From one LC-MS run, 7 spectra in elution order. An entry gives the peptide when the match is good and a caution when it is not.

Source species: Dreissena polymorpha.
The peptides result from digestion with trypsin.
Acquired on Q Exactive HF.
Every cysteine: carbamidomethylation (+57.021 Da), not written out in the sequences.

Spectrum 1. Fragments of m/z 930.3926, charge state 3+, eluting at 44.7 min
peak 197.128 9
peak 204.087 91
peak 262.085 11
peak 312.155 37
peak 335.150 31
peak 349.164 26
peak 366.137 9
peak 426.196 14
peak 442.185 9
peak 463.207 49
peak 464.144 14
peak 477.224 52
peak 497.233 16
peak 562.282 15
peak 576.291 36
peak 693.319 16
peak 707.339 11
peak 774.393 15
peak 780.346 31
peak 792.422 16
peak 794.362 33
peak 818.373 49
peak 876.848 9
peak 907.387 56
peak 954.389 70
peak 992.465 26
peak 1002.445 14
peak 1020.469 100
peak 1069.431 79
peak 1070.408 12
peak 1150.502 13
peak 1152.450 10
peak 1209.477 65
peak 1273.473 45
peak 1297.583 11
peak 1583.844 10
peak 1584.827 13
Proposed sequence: TTCGTKEEIPVDNAGM(ox)DCSMVQCR(me) (25%); TTCGTKEEIPVDNAGM(ox)D(me)CSMVQCR (10%)
The doubt is over which residue is modified.
Neutral mass: 2788.156 Da
Peak annotations under the best match:
197.128  internal-PV
262.085  internal-TC
312.155  internal-PVD
349.164  y2
426.196  internal-PVDN
477.224  y3
497.233  internal-PVDNA
576.291  y4
707.339  y5
794.362  y6
876.848  y15-NH3++
907.387  b8
954.389  y7
992.465  a9
1002.445  b9-H2O
1020.469  b9
1069.431  y8
1209.477  y10-CH4SO
1273.473  y10

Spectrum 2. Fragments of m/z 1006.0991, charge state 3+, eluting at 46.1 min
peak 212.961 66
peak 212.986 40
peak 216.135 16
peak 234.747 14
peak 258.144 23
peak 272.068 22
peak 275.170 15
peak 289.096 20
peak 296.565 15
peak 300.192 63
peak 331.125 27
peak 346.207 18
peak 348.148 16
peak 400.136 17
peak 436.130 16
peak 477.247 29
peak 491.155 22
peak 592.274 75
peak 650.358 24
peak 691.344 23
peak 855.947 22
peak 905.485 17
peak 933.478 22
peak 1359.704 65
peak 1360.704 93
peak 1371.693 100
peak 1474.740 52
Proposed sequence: SDQCQCM(ox)QSQCSKPVNQELVDMAQK with an M+1 precursor (90%)
Mods: oxidation on M7 | Formula: C117H195N37O46S5 | Calculated monoisotopic mass: 3014.2660 Da | Share of listed intensity explained: 40% | Neutral mass: 3015.275 Da (M+1 peak)
Peak annotations:
258.144  y2-NH3
275.170  y2
331.125  b3
346.207  y3
436.130  internal-QCM(ox)
477.247  y4
491.155  b4
592.274  y5
691.344  y6
933.478  y8
1371.693  y12

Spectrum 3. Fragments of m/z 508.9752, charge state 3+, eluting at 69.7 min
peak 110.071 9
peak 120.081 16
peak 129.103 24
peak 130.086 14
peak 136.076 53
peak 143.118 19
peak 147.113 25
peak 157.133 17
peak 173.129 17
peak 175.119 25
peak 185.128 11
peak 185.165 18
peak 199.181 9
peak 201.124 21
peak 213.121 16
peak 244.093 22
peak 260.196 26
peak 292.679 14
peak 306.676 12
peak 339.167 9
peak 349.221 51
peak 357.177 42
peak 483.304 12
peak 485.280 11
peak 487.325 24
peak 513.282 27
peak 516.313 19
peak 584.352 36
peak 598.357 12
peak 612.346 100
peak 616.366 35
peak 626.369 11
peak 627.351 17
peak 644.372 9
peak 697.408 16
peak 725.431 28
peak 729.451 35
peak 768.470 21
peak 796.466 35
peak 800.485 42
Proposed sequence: VLRNELALENLLK (75%)
Neutral mass: 1523.904 Da
Peak annotations:
129.103  y1-H2O
130.086  y1-NH3
147.113  y1
157.133  internal-LA-CO
185.128  internal-LA
185.165  a2
244.093  internal-NE
260.196  y2
306.676  b5++
339.167  internal-NEL-H2O
357.177  internal-NEL
483.304  b4
487.325  y4
584.352  a5
598.357  y5-H2O
612.346  b5
616.366  y5
725.431  b6
729.451  y6
768.470  a7
796.466  b7
800.485  y7

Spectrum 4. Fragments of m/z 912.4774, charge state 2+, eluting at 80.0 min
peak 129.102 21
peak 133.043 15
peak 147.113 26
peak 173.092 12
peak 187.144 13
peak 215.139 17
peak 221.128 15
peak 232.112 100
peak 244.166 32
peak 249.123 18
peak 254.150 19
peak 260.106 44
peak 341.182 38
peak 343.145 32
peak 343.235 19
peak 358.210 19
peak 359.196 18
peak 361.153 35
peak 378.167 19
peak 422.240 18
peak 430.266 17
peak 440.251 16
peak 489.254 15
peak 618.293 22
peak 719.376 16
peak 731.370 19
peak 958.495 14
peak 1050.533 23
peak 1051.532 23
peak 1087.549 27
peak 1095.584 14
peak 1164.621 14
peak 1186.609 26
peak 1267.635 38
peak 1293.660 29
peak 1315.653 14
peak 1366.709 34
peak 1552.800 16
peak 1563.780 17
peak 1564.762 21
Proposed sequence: ITSEVELSMLSMASPVK with an M+2 precursor (85%)
Mods: none | Formula: C78H136N18O27S2 | Calculated monoisotopic mass: 1820.9264 Da | Share of listed intensity explained: 18% | Neutral mass: 1822.940 Da (M+2 peak)
Peak annotations:
129.102  y1-H2O
147.113  y1
187.144  a2
215.139  b2
343.235  y3
430.266  y4
719.376  y7
1050.533  y10
1051.532  y10 M+1

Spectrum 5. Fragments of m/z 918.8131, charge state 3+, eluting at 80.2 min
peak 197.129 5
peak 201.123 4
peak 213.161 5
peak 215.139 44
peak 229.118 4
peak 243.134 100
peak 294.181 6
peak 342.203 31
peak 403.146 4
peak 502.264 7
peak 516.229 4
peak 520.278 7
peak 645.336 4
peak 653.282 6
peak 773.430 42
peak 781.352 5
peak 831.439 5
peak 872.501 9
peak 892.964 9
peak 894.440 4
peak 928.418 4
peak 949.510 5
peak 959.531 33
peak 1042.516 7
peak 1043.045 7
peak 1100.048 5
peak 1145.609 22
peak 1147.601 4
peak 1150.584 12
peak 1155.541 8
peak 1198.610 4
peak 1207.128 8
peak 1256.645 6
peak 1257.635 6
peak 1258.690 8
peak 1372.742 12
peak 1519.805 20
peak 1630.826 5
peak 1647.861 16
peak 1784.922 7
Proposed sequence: none found
Neutral mass: 2753.417 Da

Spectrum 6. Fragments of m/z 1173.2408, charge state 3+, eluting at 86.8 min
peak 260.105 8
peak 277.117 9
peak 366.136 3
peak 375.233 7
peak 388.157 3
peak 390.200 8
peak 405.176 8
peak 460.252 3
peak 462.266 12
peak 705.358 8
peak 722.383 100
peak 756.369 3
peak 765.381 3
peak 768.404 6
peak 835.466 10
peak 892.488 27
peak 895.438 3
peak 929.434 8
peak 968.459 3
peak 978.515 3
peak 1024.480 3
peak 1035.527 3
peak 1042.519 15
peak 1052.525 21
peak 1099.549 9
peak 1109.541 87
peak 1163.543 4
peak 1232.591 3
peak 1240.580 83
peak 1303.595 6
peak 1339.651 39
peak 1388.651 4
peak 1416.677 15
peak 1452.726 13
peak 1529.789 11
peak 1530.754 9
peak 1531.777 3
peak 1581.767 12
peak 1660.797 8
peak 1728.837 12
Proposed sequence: LLTTESM(ox)HIGPGYIMQFELVMGCGLPYSSLR with an M+1 precursor (95%)
Mods: oxidation on M7 | Formula: C156H246N38O46S4 | Calculated monoisotopic mass: 3515.6961 Da | Share of listed intensity explained: 89% | Neutral mass: 3516.701 Da (M+1 peak)
Peak annotations:
260.105  internal-MQ
277.117  internal-FE
375.233  y3
390.200  internal-FEL
405.176  internal-QFE
462.266  y4
705.358  y6-NH3
722.383  y6
756.369  b14-H2O++
765.381  b14++
835.466  y7
892.488  y8
929.434  b8
968.459  b17++
1024.480  b18-NH3++
1042.519  b9
1052.525  y9
1099.549  b10
1109.541  y10
1240.580  y11
1339.651  y12
1416.677  b13
1452.726  y13
1581.767  y14
1660.797  b15
1728.837  y15

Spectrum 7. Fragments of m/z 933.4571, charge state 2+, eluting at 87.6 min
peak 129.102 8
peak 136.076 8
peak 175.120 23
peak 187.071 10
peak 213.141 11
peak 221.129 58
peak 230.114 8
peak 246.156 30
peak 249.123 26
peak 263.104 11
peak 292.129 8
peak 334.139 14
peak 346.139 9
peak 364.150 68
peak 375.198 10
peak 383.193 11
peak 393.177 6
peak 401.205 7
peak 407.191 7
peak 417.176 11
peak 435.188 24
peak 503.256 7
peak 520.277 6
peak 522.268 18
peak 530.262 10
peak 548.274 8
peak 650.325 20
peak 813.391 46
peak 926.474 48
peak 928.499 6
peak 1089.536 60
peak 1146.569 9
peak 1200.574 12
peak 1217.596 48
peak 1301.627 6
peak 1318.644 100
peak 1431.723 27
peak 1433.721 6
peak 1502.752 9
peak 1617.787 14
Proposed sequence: AFDTLTQYLYQFEAR (75%)
Neutral mass: 1864.900 Da
Peak annotations:
136.076  immonium Y
175.120  y1
230.114  internal-TQ
246.156  y2
263.104  internal-FD
292.129  internal-QY
334.139  b3
346.139  internal-FDT-H2O
364.150  internal-FDT
375.198  y3
393.177  internal-TQY
407.191  a4
417.176  b4-H2O
435.188  b4
520.277  a5
522.268  y4
530.262  b5-H2O
548.274  b5
650.325  y5
813.391  y6
926.474  y7
1089.536  y8
1200.574  y9-NH3
1217.596  y9
1301.627  y10-NH3
1318.644  y10
1431.723  y11